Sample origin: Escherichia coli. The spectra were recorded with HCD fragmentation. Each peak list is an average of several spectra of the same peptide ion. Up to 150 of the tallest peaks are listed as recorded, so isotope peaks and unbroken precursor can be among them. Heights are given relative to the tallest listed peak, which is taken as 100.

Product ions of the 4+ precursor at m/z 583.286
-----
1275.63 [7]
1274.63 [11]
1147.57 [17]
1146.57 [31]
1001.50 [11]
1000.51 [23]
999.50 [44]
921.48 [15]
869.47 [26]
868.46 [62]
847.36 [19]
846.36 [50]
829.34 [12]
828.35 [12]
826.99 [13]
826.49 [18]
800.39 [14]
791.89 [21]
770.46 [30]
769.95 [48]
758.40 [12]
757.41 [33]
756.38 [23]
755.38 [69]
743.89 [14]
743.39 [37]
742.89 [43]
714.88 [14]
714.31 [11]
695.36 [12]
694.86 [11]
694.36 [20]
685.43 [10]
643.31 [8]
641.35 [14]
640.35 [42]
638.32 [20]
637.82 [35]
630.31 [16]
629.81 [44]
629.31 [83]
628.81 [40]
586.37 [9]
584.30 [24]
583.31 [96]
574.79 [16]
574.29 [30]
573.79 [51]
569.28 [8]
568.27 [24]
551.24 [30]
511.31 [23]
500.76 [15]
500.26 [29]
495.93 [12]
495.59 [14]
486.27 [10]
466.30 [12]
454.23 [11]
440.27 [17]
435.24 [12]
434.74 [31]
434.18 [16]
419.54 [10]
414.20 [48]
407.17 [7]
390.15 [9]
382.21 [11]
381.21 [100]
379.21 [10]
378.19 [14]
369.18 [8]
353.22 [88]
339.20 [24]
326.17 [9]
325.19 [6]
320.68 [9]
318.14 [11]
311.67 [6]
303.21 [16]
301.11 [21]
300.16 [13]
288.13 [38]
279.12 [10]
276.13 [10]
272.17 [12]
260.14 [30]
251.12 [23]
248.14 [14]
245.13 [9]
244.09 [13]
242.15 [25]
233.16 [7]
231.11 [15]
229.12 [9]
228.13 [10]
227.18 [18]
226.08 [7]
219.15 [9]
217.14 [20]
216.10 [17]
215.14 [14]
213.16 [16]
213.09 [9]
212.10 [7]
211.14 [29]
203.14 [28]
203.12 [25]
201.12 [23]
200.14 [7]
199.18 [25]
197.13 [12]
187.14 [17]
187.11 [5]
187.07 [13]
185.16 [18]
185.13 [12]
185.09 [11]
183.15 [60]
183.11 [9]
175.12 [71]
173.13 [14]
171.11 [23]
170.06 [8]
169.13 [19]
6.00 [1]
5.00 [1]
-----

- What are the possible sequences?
  IGENPGYDPLQFMLDEAHKR
How sure: very high, 99%
Not ruled out: nothing close

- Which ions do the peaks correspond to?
  y1 175.12; y2 303.21; y3 440.27; y4 511.31; y5 640.35; y5²⁺ 320.68; y6 755.38; y6²⁺ 378.19; y7 868.46; y7²⁺ 434.74; y8 999.50; y8²⁺ 500.26; y9 1146.57; y9²⁺ 573.79; y10 1274.63; y10²⁺ 637.82; y11²⁺ 694.36; y12²⁺ 742.89; y12³⁺ 495.59; b2 171.11; b3 300.16; b4 414.20; b6 568.27; b8 846.36; y5-H2O²⁺ 311.67; y10-H2O²⁺ 628.81; y10-NH3²⁺ 629.31; y13-NH3²⁺ 791.89; b6-NH3 551.24; b7-NH3 714.31; b8-H2O 828.35; b8-NH3 829.34; internal-PL-CO 183.15; internal-DP-CO 185.09; internal-GE 187.07; internal-LD-CO 201.12; internal-PL 211.14; internal-NP 212.10; internal-DP 213.09; internal-EN-CO 216.10; internal-ML-CO 217.14; internal-EN-H2O 226.08; internal-LD 229.12; internal-LQ 242.15; internal-EN 244.09; internal-ML 245.13; internal-QF-CO 248.14; internal-FM-CO 251.12; internal-QF 276.13; internal-FM 279.12; internal-GEN 301.11; internal-PGY 318.14; internal-DPL 326.17; internal-PLQ 339.20; internal-QFM 407.17; internal-DPLQ 454.23; internal-PLQF 486.27; internal-PGYDPL 643.31; y7²⁺ 13C 435.24; y12³⁺ 13C 495.93; y8²⁺ 13C 500.76; b6 13C 569.28; y9²⁺ 13C 574.29; y9²⁺ 13C2 574.79; y10-NH3²⁺ 13C 629.81; y10-NH3²⁺ 13C2 630.31; y10²⁺ 13C 638.32; y5 13C 641.35; y11²⁺ 13C 694.86; y11²⁺ 13C2 695.36; y12²⁺ 13C 743.39; y12²⁺ 13C2 743.89; y6 13C 756.38; b8 13C 847.36; y7 13C 869.47; y8 13C 1000.51; y8 13C2 1001.50; y9 13C 1147.57; y10 13C 1275.63

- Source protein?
  Glycosyl hydrolase DigH (digH, P64426), residues 133 to 152.

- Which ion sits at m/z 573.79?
  m/z 573.79 is identified as y9²⁺, representing the last 9 residues (FMLDEAHKR), charge 2+.